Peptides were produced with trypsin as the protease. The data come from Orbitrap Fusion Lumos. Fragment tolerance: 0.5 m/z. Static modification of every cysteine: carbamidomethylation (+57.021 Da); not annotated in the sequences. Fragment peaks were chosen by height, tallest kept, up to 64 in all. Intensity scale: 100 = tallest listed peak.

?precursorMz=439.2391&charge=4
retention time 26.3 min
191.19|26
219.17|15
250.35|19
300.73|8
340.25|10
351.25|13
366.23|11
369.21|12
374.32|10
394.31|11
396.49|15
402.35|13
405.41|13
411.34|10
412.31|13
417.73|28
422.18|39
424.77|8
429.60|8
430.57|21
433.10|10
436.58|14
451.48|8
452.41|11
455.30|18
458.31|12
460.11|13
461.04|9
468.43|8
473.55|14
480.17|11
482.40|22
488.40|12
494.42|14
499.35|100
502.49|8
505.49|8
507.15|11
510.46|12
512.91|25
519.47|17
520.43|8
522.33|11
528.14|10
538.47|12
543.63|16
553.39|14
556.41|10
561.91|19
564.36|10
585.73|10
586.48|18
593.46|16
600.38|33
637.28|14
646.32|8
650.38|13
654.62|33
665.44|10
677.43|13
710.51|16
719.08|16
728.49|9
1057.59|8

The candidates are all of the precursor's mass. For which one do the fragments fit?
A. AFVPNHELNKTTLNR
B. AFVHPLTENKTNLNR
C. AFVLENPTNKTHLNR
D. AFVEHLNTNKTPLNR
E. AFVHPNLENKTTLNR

Option: D; peptide: AFVEHLNTNKTPLNR. b and y ions matched in the spectrum: 9 for A, 12 for B, 6 for C, 16 for D and 11 for E.

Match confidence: 0.99
Peak annotations:
* 191.19 = a(2)
* 219.17 = b(2)
* 250.35 = y(4) 2+
* 402.35 = y(3)
* 422.18 = y(7) 2+
* 499.35 = y(4)
* 512.91 = y(13) 3+
* 561.91 = y(14) 3+
* 585.73 = y(10) 2+
* 600.38 = y(5)
* 654.62 = y(11) 2+
* 719.08 = y(12) 2+
* 728.49 = y(6)
* 1057.59 = y(9)